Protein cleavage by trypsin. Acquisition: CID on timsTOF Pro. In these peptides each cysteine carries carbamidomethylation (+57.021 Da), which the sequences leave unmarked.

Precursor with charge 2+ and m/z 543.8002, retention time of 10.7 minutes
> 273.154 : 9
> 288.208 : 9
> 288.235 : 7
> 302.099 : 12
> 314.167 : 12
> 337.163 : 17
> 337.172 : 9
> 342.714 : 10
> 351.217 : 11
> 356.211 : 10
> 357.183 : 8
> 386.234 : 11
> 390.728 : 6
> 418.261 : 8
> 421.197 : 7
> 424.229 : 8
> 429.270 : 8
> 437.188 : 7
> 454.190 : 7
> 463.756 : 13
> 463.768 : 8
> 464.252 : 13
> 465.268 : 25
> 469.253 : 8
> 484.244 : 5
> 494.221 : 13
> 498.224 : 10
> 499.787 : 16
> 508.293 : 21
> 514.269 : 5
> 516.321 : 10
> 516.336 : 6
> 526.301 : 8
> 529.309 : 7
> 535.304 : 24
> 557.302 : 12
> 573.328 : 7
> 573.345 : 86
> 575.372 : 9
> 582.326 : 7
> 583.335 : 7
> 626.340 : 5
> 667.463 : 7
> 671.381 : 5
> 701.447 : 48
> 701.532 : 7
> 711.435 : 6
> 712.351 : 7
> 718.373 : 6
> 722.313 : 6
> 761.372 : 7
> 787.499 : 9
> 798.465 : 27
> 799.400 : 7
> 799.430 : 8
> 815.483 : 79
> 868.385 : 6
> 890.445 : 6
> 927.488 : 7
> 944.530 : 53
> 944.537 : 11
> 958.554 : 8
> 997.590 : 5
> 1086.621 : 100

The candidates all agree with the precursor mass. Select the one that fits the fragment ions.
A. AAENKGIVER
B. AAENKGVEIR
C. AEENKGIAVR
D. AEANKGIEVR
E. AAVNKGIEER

B; AAENKGVEIR.

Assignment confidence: confident
Assigned peaks:
  288.208 y2
  342.714 y6-NH3(2+)
  351.217 y6(2+)
  463.756 y8-H2O(2+)
  464.252 y8-NH3(2+)
  508.293 y9(2+)
  514.269 b5
  516.321 y4
  573.328 y5
  701.447 y6
  798.465 y7-NH3
  799.400 b8
  815.483 y7
  927.488 y8-NH3
  944.530 y8